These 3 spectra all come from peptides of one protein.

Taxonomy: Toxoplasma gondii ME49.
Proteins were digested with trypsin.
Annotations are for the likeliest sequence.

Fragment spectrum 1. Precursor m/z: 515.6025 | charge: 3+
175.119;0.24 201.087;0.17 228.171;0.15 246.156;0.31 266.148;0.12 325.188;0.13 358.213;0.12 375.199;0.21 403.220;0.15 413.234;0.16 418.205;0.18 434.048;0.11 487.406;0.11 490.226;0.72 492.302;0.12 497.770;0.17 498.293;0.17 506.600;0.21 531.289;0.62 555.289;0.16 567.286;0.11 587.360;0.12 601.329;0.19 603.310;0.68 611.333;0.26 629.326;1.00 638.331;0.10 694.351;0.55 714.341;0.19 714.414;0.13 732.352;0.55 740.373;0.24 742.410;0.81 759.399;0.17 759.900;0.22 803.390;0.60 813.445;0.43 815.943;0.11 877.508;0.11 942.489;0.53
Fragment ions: 175.12 is y(1); 246.16 is y(2); 375.20 is y(3); 490.23 is y(4); 603.31 is y(5); 732.35 is y(6); 803.39 is y(7); 629.33 is b(5); 742.41 is b(6); 813.45 is b(7); 942.49 is b(8); 714.34 is y(6)-H2O; 601.33 is a(5); 714.41 is a(6); 201.09 is internal AE
Candidates, best first: {"RTEELLAELDEAR": 0.99}

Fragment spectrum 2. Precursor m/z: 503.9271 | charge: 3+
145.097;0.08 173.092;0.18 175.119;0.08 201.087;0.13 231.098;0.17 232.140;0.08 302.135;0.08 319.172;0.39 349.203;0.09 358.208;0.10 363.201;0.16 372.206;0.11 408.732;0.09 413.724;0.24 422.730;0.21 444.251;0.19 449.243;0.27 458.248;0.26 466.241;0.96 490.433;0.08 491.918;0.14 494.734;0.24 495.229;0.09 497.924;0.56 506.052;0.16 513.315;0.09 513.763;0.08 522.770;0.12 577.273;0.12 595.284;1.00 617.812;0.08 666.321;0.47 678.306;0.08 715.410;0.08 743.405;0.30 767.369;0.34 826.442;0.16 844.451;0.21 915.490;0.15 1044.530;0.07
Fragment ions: 175.12 is y(1); 232.14 is y(2); 319.17 is y(3); 466.24 is y(4); 595.28 is y(5); 666.32 is y(6); 767.37 is y(7); 513.32 is b(4); 743.41 is b(6); 372.21 is b(6)²⁺; 844.45 is b(7); 422.73 is b(7)²⁺; 915.49 is b(8); 458.25 is b(8)²⁺; 1044.53 is b(9); 522.77 is b(9)²⁺; 577.27 is y(5)-H2O; 363.20 is b(6)-H2O²⁺; 826.44 is b(7)-H2O; 413.72 is b(7)-H2O²⁺; 449.24 is b(8)-H2O²⁺; 513.76 is b(9)-H2O²⁺; 715.41 is a(6); 497.92 is parent-H2O³⁺; 145.10 is internal TA-CO; 173.09 is internal TA; 201.09 is internal AE; 231.10 is internal ET; 302.14 is internal ETA
Candidates, best first: {"KRVETETAEFSGR": 0.99}

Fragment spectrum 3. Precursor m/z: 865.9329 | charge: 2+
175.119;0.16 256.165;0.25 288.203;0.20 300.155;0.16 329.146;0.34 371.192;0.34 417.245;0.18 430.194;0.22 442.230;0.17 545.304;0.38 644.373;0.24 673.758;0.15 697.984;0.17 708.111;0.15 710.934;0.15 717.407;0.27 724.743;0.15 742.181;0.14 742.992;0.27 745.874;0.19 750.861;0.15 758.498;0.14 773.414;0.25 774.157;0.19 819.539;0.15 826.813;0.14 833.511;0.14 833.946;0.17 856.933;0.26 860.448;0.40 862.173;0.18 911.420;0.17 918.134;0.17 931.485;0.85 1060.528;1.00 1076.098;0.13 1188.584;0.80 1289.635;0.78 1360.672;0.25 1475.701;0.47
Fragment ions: 175.12 is y(1); 288.20 is y(2); 417.25 is y(3); 545.30 is y(4); 644.37 is y(5); 773.41 is y(6); 860.45 is y(7); 931.49 is y(8); 1060.53 is y(9); 1188.58 is y(10); 1289.64 is y(11); 1360.67 is y(12); 1475.70 is y(13); 256.17 is b(3); 371.19 is b(4); 442.23 is b(5); 856.93 is parent-H2O²⁺; 300.16 is internal ALD; 329.15 is internal QEA; 430.19 is internal ATQE
Candidates, best first: {"AALDATQEASEVQELR": 0.99}

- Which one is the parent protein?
  Surface antigen repeat-containing protein (TGME49_213392, S8GRL1).